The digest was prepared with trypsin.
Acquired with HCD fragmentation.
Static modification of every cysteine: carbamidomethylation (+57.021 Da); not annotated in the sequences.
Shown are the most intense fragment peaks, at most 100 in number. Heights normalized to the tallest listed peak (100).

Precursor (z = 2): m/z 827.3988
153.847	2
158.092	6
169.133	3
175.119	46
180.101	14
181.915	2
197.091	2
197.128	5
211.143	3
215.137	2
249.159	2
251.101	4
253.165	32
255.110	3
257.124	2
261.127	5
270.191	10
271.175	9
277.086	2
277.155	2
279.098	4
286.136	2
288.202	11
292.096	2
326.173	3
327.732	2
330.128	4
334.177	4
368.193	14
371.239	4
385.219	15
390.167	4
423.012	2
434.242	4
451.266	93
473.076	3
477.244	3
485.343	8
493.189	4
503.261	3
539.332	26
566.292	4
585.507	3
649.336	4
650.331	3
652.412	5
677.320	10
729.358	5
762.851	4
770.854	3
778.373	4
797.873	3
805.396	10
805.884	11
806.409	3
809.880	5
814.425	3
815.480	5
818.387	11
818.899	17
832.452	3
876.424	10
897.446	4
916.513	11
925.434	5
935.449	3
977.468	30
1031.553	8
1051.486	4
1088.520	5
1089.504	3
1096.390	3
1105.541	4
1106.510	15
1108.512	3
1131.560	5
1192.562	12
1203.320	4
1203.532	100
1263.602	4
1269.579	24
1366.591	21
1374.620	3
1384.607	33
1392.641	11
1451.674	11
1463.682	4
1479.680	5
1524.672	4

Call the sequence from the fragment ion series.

At charge 2+, a precursor m/z of 827.3988 gives a neutral mass of 1652.783 Da.

y ions read from the C-terminal end; the starting point is water plus a proton (19.018):
y1 175.119: +156.101 = R
y2 288.202: +113.083 = L/I
y3 451.266: +163.064 = Y
y4 566.292: +115.026 = D
y5 729.358: +163.066 = Y
y6 876.424: +147.066 = F
y7 977.468: +101.044 = T
y8 1106.510: +129.042 = E
y9 1269.579: +163.069 = Y
y10 1384.607: +115.028 = D
Intact peptide (MH+) less the final y ion: 269.18 = a gap that could be L/I + R

b series, reading in from the N-terminus, initial value a proton (1.007):
b2 270.191: +269.184 = a gap that could be L/I + R
b3 385.219: +115.028 = D
b5 677.320: +292.101 = a gap that could be E + Y
b6 778.373: +101.053 = T
b7 925.434: +147.061 = F
b9 1203.532: +278.098 = a gap that could be D + Y, or F + M
b10 1366.591: +163.059 = Y
b11 1479.680: +113.089 = L/I
Subtract the last b ion from the whole peptide (MH+, less water): 156.10 = R

Together the steps give <gap 269.184>DYETFYDYLR, with each open stretch written as its mass. Leu and Ile weigh the same, so both are written L.

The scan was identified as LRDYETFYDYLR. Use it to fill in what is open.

Gap 269.184 -> LR (269.185)
Peptide mass: 1652.783 Da (calculated).

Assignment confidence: 99%
Fragment assignments: 1203.532 = b9 | 451.266 = y3 | 175.119 = y1 | 1384.607 = y10 | 253.165 = b2-NH3 | 977.468 = y7 | 1269.579 = y9 | 1366.591 = b10 | 385.219 = b3 | 1106.510 = y8 | 368.193 = b3-NH3 | 288.202 = y2 | 818.387 = p-H2O(2+) | 1451.674 = a11 | 677.320 = b5 | 270.191 = b2 | 876.424 = y6 | 271.175 = y2-NH3 | 158.092 = y1-NH3 | 729.358 = y5 | 1479.680 = b11 | 925.434 = b7 | 279.098 = DY internal | 897.446 = a7 | 251.101 = DY-CO internal | 434.242 = y3-NH3 | 566.292 = y4 | 778.373 = b6 | 770.854 = y11(2+) | 249.159 = YL-CO internal | 277.155 = YL internal